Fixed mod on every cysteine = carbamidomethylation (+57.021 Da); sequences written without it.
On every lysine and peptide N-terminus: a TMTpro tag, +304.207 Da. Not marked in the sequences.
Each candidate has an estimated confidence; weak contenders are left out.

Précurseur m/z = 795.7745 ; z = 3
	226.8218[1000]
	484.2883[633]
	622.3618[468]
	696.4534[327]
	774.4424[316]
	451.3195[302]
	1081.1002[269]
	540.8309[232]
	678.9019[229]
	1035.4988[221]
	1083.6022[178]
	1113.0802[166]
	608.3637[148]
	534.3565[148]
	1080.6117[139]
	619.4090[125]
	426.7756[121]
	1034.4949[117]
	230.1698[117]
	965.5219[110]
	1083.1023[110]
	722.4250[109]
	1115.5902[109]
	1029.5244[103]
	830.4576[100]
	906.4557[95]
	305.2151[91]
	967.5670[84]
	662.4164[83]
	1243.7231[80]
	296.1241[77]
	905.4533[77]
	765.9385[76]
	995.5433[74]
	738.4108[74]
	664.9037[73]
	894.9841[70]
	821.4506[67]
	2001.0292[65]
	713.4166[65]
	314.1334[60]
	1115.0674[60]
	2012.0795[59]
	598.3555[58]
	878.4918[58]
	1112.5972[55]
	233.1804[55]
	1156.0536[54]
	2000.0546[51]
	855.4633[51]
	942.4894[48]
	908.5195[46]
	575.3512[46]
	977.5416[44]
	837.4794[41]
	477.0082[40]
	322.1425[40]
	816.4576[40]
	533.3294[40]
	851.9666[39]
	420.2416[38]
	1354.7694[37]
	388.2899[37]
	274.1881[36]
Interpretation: KDDLYLSSEQM(ox)K 0.99
Modifications: oxidation on M11
Calculated mass: 2384.3079 Da
Error: -2.6 ppm
Share of listed intensity explained: 44%
Bonds covered: 10 of 11
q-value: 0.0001
Measured neutral mass: 2384.302 Da
Residues whose order the peaks leave open: K1-D2
Ion assignments:
451.3195: y1
598.3555: y2
855.4633: y4
942.4894: y5
1029.5244: y6
426.7756: b2²⁺
967.5670: b3
484.2883: b3²⁺
540.8309: b4²⁺
1243.7231: b5
622.3618: b5²⁺
678.9019: b6²⁺
722.4250: b7²⁺
765.9385: b8²⁺
830.4576: b9²⁺
534.3565: y2-CH4SO
662.4164: y3-CH4SO
878.4918: y5-CH4SO
965.5219: y6-CH4SO
713.4166: b7-H2O²⁺
821.4506: b9-H2O²⁺
774.4424: p-CH4SO³⁺
305.2151: tag ion

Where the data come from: The proteins were cleaved with trypsin. Acquisition instrument: Orbitrap Fusion Lumos.